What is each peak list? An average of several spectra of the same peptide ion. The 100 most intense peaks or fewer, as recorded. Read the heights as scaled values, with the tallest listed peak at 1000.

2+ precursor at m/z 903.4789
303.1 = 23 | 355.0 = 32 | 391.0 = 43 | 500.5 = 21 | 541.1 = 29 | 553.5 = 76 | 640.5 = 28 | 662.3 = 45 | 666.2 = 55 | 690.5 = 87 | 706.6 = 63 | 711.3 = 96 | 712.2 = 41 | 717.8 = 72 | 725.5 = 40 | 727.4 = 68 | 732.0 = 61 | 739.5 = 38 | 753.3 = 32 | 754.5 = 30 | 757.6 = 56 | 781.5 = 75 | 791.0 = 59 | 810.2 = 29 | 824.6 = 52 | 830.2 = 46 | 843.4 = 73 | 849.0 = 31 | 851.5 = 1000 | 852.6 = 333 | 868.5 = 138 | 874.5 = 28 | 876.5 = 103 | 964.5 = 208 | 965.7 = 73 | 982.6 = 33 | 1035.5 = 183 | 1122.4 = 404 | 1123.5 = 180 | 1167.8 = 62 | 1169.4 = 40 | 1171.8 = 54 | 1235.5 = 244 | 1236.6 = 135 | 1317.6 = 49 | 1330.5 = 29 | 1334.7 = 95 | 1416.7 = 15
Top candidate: EDGAVVISALPHQVSGAR (0.99)
Elemental formula: C77H128N24O26
Theoretical neutral mass: 1804.9432 Da
Bonds covered: 7 of 17
Order not shown by the fragments: E1-V5, P11-S15, G16-R18
Identified fragments: y3 +GAR = 303.1, y8 = 851.5, y9 +L = 964.5, y10 +A = 1035.5, y11 +S = 1122.4, y12 +I = 1235.5, y13 +V = 1334.7, b4-H2O = 355.0, b7-H2O = 666.2, b8-H2O = 753.3, y8 M+1 = 852.6, y11 M+1 = 1123.5, y12 M+1 = 1236.6

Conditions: This sample is of Escherichia coli origin. Fragmentation: CID. Fragments were measured at unit resolution, so match them within 0.5 m/z.